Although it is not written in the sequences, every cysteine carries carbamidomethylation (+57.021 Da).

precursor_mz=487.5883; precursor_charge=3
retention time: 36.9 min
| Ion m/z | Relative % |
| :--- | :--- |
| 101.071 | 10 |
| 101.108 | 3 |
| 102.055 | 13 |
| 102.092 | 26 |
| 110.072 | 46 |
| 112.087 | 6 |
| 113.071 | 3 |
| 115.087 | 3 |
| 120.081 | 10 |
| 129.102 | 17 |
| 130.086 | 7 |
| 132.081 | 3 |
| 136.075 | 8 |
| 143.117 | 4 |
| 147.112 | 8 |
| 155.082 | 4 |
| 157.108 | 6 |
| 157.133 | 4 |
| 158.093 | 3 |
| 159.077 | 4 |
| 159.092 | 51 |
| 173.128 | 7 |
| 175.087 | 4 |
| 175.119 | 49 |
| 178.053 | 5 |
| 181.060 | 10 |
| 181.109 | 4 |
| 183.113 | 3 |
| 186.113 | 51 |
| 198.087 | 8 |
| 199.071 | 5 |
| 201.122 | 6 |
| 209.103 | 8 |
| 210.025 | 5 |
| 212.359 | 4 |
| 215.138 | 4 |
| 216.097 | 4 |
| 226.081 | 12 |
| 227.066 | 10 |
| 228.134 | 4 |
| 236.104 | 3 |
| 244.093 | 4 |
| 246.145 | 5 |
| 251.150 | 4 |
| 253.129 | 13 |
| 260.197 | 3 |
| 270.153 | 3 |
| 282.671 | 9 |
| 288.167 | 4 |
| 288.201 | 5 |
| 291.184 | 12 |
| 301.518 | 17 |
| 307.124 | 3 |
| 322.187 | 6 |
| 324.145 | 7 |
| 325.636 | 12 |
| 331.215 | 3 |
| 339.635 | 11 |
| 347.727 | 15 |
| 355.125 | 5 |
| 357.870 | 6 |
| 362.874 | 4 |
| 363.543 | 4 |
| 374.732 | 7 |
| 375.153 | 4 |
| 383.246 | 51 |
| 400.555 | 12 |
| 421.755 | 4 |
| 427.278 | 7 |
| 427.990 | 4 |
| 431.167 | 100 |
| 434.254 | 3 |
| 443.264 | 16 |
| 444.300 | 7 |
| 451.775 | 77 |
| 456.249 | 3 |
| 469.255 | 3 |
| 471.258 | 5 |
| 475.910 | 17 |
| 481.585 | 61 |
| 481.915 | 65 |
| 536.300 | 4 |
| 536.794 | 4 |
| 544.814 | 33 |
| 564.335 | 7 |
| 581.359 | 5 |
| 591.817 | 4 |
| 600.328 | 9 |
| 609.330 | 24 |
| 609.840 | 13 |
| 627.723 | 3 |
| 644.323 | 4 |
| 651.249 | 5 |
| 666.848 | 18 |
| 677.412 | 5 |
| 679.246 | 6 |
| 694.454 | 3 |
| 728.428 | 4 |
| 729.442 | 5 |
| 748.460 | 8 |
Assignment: QDEWHALHLRR [0.99]
Chemical formula: C64H97N23O17; Theoretical neutral mass: 1459.7433 Da; Error: -0.1 ppm; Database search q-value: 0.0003; Species: Mus musculus; Observed mass: 1459.743 Da
Interpreted peaks:
451.775	y7^2+
481.915	p-NH3^3+
481.585	p-H2O^3+
159.092	imm(W)
383.246	y6^2+
175.119	y1
110.072	imm(H)
544.814	y8^2+
609.330	y9^2+
666.848	y10^2+
443.264	y7-NH3^2+
347.727	y5^2+
102.055	imm(E)
291.184	y4^2+
226.081	b2-H2O
339.635	b5-H2O^2+
101.071	a1
227.066	b2-NH3
600.328	y9-H2O^2+
282.671	y4-NH3^2+
748.460	y6-NH3
209.103	int HA
564.335	y4-NH3
427.278	y3-NH3
324.145	int WH
444.300	y3
374.732	y6-NH3^2+
322.187	int HAL
679.246	b5-NH3
112.087	imm(R-NH3)
157.108	y1-H2O
677.412	y5-NH3
355.125	b3-H2O
581.359	y4
363.543	y8^3+
375.153	b6-H2O^2+
251.150	int LH
536.300	y8-NH3^2+
244.093	b2
181.109	int HA-CO
216.097	a2
694.454	y5
158.093	y1-NH3
331.215	y2

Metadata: Species listed for the study: Mus musculus and Rattus norvegicus. The proteins underwent trypsin digestion.